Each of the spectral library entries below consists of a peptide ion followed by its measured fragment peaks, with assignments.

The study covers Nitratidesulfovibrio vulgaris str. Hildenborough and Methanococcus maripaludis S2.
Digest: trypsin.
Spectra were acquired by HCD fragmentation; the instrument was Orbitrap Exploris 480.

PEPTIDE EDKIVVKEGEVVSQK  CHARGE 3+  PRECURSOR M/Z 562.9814
101.071 / 0.05 imm Q
102.055 / 0.08 a(1)
129.102 / 1.00 y(1)-H2O
130.087 / 0.11 y(1)-NH3
147.113 / 0.22 y(1)
173.092 / 0.08 y(3)-NH3(2+)
201.088 / 0.08
201.123 / 0.06
221.129 / 0.16
226.119 / 0.06
240.134 / 0.06
244.131 / 0.08 internal DK
258.145 / 0.07 y(2)-NH3
337.150 / 0.06
341.219 / 0.08
355.161 / 0.08 b(3)-H2O
362.204 / 0.21 y(3)
440.254 / 0.05
450.237 / 0.06
453.257 / 0.05
461.272 / 0.14 y(4)
462.267 / 0.09 b(8)-H2O(2+)
468.246 / 0.18 b(4)-H2O
481.625 / 0.05 y(13)(3+)
486.258 / 0.08 b(4)
502.276 / 0.19 y(9)(2+)
506.794 / 0.06
519.967 / 0.05 y(14)(3+)
535.306 / 0.07
539.319 / 0.07
541.797 / 0.08
543.277 / 0.07
550.974 / 0.06
551.306 / 0.14
554.810 / 0.06
555.291 / 0.05 b(10)-H2O(2+)
556.978 / 0.59 precursor-H2O(3+)
560.342 / 0.10 y(5)
567.314 / 0.18 b(5)-H2O
585.325 / 0.07 b(5)
590.834 / 0.05
601.345 / 0.19 y(11)(2+)
638.392 / 0.05
642.347 / 0.07
657.886 / 0.17 y(12)(2+)
666.385 / 0.16 b(6)-H2O
672.368 / 0.06
684.394 / 0.07 b(6)
688.853 / 0.11
689.370 / 0.08
720.849 / 0.20
721.935 / 0.05 y(13)(2+)
723.376 / 0.06
725.383 / 0.06
729.382 / 0.05 y(7)-NH3
746.407 / 0.29 y(7)
751.401 / 0.08
779.931 / 0.05
785.463 / 0.07
857.436 / 0.06 y(8)-H2O
875.449 / 0.26 y(8)
925.481 / 0.12
1003.544 / 0.10 y(9)
1012.584 / 0.11
Certainty: high, 99%

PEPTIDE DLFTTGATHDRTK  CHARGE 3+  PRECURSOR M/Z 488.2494
101.071 / 0.03
110.072 / 0.03 imm H
120.081 / 0.34 imm F
129.103 / 0.13 y(1)-H2O
130.087 / 0.05 y(1)-NH3
136.076 / 0.05
141.103 / 0.05
147.113 / 0.05 y(1)
157.134 / 0.04
158.093 / 0.04
159.077 / 0.03 internal TG
169.134 / 0.06
175.121 / 0.16
176.107 / 0.04
183.114 / 0.06
187.145 / 0.28
201.124 / 1.00 a(2)
215.140 / 0.09
217.137 / 0.10
221.129 / 0.11 internal FT-CO
229.119 / 0.19 b(2)
249.124 / 0.07 internal FT
359.241 / 0.08
375.170 / 0.04
379.196 / 0.04
404.266 / 0.06 y(3)
414.722 / 0.05 y(7)(2+)
432.706 / 0.04
443.234 / 0.15 y(8)(2+)
453.247 / 0.03
470.276 / 0.20
471.263 / 0.07
479.232 / 0.04
484.751 / 0.09 y(9)-H2O(2+)
493.757 / 0.38 y(9)(2+)
513.258 / 0.03
519.291 / 0.07 y(4)
535.275 / 0.08 y(10)-H2O(2+)
535.769 / 0.04 y(10)-NH3(2+)
544.281 / 0.47 y(10)(2+)
549.266 / 0.05
553.763 / 0.04
600.300 / 0.04
603.302 / 0.06
605.265 / 0.04
608.811 / 0.14 y(11)-H2O(2+)
617.815 / 0.57 y(11)(2+)
631.341 / 0.04
632.350 / 0.06
640.284 / 0.03
656.351 / 0.12 y(5)
657.347 / 0.04
658.350 / 0.04
671.345 / 0.04
732.355 / 0.15
742.376 / 0.04
743.371 / 0.05
757.399 / 0.13 y(6)
760.385 / 0.07
761.390 / 0.25
828.438 / 0.05 y(7)
863.390 / 0.06
885.456 / 0.14 y(8)
986.507 / 0.13 y(9)
Certainty: high, 99%

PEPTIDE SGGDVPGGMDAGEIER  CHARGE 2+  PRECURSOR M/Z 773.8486
101.072 / 0.03
104.053 / 0.15 imm M
110.072 / 0.05
125.729 / 0.03
129.103 / 0.17
145.062 / 0.03 b(2)
147.113 / 0.05
159.092 / 0.05
175.119 / 0.08 y(1)
202.083 / 0.03 b(3)
239.151 / 0.04
240.136 / 0.05
299.101 / 0.04 b(4)-H2O
317.110 / 0.35 b(4)
333.194 / 0.08
371.159 / 0.05
382.247 / 0.04
388.184 / 0.19 a(5)
398.166 / 0.05 b(5)-H2O
416.179 / 0.11 b(5)
458.171 / 0.04 internal PGGMD
461.252 / 0.09
486.239 / 0.03
501.265 / 0.04
528.261 / 0.03
529.264 / 0.07 y(4)-NH3
566.261 / 0.43 y(11)(2+)
576.282 / 0.05
603.310 / 0.03 y(5)
614.358 / 0.03
615.793 / 0.03 y(12)(2+)
642.348 / 0.12
660.370 / 0.03
674.351 / 0.09 y(6)
688.285 / 0.03
689.365 / 0.03
700.831 / 0.05
755.423 / 0.05
756.376 / 0.06
760.405 / 0.06
764.398 / 0.03
764.873 / 0.06
765.376 / 0.09
787.356 / 0.02
789.379 / 0.06 y(7)
796.335 / 0.04
796.829 / 0.07
858.398 / 0.03
859.477 / 0.03
870.858 / 0.04
896.428 / 0.04
965.384 / 0.03
977.440 / 0.07 y(9)
1034.459 / 0.11 y(10)
1036.915 / 0.03
1061.531 / 0.05
1082.487 / 0.03
1086.507 / 0.05
1131.514 / 1.00 y(11)
1214.570 / 0.07
1290.599 / 0.14
1400.642 / 0.03
1401.636 / 0.04
1418.668 / 0.03
Certainty: high, 99%